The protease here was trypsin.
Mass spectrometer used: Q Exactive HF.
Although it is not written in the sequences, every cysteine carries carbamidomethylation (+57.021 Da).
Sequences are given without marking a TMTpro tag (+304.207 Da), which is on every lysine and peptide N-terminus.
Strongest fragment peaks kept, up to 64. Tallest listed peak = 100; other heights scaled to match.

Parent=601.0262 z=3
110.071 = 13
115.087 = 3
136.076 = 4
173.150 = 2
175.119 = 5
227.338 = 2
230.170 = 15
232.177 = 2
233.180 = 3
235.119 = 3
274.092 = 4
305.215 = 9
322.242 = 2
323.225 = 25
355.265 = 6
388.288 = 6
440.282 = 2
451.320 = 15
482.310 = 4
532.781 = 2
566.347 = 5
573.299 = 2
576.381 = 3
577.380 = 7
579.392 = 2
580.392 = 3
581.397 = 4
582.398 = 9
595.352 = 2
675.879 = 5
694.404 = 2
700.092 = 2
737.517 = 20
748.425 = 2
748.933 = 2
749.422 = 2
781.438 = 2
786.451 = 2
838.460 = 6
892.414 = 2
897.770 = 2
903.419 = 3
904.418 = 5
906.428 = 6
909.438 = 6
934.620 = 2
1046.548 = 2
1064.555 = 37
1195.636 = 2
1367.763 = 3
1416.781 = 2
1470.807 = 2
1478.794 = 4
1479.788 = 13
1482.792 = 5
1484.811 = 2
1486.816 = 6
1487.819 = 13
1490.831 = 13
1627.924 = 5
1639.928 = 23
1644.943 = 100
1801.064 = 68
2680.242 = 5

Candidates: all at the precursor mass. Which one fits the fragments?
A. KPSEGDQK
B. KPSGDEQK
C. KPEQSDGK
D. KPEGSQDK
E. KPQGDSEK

(D)
Matching the b and y ions to the spectrum gives 6 for A, 5 for B, 7 for C, 10 for D and 5 for E.

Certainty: 99%
Peak assignments:
305.22 → tag ion
451.32 → y1
482.31 → b3^2
532.78 → y7^2
566.35 → y2
595.35 → p-NH3^3
675.88 → b7^2
694.40 → y3
737.52 → b1
781.44 → y4
838.46 → y5
1046.55 → y7-H2O
1064.56 → y7
1801.06 → p